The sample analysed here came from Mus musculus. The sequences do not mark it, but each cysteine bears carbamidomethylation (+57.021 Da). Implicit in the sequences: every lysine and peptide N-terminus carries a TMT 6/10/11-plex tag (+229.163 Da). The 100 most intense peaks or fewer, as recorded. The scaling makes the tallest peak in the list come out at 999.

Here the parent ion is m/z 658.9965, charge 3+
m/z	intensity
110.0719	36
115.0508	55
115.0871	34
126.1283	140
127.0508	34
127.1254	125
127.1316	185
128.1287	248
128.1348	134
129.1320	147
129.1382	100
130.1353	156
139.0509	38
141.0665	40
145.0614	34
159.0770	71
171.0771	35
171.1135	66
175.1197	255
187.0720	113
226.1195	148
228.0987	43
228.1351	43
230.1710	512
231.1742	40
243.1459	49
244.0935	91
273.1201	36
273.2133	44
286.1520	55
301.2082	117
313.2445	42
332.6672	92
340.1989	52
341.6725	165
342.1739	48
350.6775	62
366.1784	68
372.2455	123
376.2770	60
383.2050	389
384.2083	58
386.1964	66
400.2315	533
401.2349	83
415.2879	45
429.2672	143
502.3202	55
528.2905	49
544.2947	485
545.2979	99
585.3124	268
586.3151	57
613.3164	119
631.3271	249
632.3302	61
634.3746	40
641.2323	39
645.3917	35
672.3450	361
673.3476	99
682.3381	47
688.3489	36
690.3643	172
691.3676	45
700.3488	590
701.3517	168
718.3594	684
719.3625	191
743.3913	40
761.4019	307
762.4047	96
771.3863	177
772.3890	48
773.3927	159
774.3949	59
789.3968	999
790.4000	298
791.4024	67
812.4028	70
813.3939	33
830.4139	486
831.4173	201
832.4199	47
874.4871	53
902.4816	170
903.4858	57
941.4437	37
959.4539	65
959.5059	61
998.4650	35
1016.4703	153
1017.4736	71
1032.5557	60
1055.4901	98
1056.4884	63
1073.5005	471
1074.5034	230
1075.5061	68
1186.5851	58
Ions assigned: [(175.1197, "y1"), (400.2315, "y3"), (528.2905, "y4"), (585.3124, "y5"), (672.3450, "y6"), (773.3927, "y7"), (830.4139, "y8"), (959.4539, "y9"), (1016.4703, "y10"), (1073.5005, "y11"), (1186.5851, "y12"), (301.2082, "b1"), (372.2455, "b2"), (429.2672, "b3"), (544.2947, "b4"), (631.3271, "b5"), (718.3594, "b6"), (789.3968, "b7"), (902.4816, "b8"), (959.5059, "b9"), (286.1520, "y2-NH3"), (383.2050, "y3-NH3"), (812.4028, "y8-H2O"), (813.3939, "y8-NH3"), (941.4437, "y9-H2O"), (998.4650, "y10-H2O"), (1055.4901, "y11-H2O"), (613.3164, "b5-H2O"), (700.3488, "b6-H2O"), (771.3863, "b7-H2O"), (273.2133, "a1"), (690.3643, "a6"), (761.4019, "a7"), (874.4871, "a8"), (115.0508, "int(GG)"), (127.0508, "int(SG-H2O)"), (141.0665, "int(SA-H2O)"), (145.0614, "int(SG)"), (159.0770, "int(SA)"), (171.1135, "int(LG)"), (187.0720, "int(GQ(deam))"), (226.1195, "int(QP)"), (228.1351, "int(LGG)"), (244.0935, "int(AGN(deam))"), (273.1201, "int(SGQ)"), (230.1710, "cleaved tag"), (126.1283, "reporter ion"), (127.1254, "reporter ion"), (127.1316, "reporter ion"), (128.1287, "reporter ion"), (128.1348, "reporter ion"), (129.1320, "reporter ion"), (129.1382, "reporter ion"), (130.1353, "reporter ion"), (231.1742, "cleaved tag isotope"), (384.2083, "y3-NH3 isotope"), (401.2349, "y3 isotope"), (545.2979, "b4 isotope"), (586.3151, "y5 isotope"), (632.3302, "b5 isotope"), (673.3476, "y6 isotope"), (691.3676, "a6 isotope"), (701.3517, "b6-H2O isotope"), (719.3625, "b6 isotope"), (762.4047, "a7 isotope"), (772.3890, "b7-H2O isotope"), (774.3949, "y7 isotope"), (790.4000, "b7 isotope"), (791.4024, "b7 2nd isotope"), (831.4173, "y8 isotope"), (832.4199, "y8 2nd isotope"), (903.4858, "b8 isotope"), (1017.4736, "y10 isotope"), (1056.4884, "y11-H2O isotope"), (1074.5034, "y11 isotope"), (1075.5061, "y11 2nd isotope")]
Call: AAGN(deam)SSALGGQ(deam)GTSGQPQR
How sure: 0.99
Chemical formula: C76[13C]4H132N25[15N]O32
Calculated mass: 1973.9606 Da
Matched intensity: 91%
Backbone bonds with an ion: 17 of 18
From protein: Bone morphogenetic protein 1 (Bmp1, P98063)
Observed mass: 1973.968 Da
Residues whose order the peaks leave open: P17-Q18